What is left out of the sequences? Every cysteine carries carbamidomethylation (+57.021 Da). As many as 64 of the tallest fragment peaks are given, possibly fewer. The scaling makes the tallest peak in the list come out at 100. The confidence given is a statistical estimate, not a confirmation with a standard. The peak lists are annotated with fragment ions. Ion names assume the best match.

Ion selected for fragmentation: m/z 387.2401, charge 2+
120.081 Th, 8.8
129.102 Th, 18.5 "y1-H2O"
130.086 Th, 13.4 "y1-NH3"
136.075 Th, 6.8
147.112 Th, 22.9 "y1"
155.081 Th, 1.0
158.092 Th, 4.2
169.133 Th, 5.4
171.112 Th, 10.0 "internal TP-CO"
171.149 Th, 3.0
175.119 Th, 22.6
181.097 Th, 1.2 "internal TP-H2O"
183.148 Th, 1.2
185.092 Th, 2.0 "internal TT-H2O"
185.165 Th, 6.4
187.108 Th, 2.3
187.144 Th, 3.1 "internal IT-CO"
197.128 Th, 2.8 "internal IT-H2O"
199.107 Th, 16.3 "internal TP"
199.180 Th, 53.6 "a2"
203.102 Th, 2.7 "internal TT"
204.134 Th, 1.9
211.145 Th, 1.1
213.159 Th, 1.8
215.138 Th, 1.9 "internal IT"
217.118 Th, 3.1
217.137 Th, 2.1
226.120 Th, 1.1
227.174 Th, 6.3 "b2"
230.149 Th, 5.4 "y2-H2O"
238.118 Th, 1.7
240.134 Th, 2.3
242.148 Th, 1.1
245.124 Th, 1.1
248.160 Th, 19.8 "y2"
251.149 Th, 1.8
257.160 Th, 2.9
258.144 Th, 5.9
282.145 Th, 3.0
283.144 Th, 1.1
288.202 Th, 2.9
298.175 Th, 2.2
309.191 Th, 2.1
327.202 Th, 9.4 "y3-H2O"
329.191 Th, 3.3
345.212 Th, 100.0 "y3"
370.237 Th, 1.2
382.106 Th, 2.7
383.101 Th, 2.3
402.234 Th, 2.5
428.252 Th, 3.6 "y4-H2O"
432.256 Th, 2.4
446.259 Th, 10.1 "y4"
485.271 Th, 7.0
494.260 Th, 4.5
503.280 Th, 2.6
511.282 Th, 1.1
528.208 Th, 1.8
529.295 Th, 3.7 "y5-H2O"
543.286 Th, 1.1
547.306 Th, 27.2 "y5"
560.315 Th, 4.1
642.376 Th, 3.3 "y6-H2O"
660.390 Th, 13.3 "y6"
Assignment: IITTPTK (prob. 99%)
Modifications: none | Formula: C35H64N8O11 | Calculated mass: 772.4695 Da | Mass error: -4.9 ppm | Matched intensity: 72% | Backbone bonds with an ion: 6 of 6 | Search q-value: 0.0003 | Protein match: Kinesin-like protein KIF15 (Kif15, Q6P9L6) | Location: 658-664 | Precursor neutral mass: 772.466 Da

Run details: Source species: Mus musculus. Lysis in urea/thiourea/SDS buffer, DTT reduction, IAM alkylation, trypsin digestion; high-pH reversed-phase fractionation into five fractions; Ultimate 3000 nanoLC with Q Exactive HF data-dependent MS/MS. Experimental condition: material: male germ cells; fraction: fraction 4. Protease for the digest: trypsin. Fragmentation by HCD; spectra measured on Q Exactive HF.